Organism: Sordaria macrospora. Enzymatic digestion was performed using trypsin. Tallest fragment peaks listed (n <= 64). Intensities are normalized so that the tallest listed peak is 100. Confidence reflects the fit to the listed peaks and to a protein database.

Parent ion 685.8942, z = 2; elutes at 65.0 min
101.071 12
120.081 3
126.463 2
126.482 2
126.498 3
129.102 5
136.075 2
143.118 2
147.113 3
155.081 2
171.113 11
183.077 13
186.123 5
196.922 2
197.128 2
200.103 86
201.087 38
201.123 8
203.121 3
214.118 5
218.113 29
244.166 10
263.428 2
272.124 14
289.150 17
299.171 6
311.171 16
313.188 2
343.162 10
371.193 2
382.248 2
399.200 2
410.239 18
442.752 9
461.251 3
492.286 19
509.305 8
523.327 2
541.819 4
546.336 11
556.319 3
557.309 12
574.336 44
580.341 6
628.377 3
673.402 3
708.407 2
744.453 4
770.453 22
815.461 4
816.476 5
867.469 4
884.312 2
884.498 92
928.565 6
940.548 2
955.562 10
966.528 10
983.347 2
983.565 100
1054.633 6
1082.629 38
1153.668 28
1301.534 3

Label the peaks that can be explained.
- 218.113: y2 +QA
- 289.150: y3 +A
- 186.123: b2 +KG
- 461.251: b4 +FQ
- 574.336: b5 +L
- 770.453: b7 +PV
- 884.498: b8 +N
- 442.752: b8^2
- 983.565: b9 +V
- 492.286: b9^2
- 1082.629: b10 +V
- 541.819: b10^2
- 1153.668: b11 +A
- 200.103: y2-18
- 201.087: y2-17
- 272.124: y3-17
- 371.193: y4-17
- 556.319: b5-18
- 557.309: b5-17
- 867.469: b8-17
- 546.336: a5
- 1054.633: a10
- 143.118: int(VA-28)
- 171.113: int(VA)
- 197.128: int(PV)
- 214.118: int(VN)
- 299.171: int(VAQ)
- 311.171: int(PVN)
- 313.188: int(VNV)
- 410.239: int(PVNV)
- 509.305: int(PVNVV)
- 580.341: int(PVNVVA)
- 101.071: imm. Q
- 120.081: imm. F

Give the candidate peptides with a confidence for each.
- KGFQLPVNVVAQA	99%

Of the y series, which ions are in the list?
y2 and y3.

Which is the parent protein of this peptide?
Large ribosomal subunit protein uL4 C-terminal domain-containing protein (SMACR_02606, A0A8S9A057), residues 271 to 283.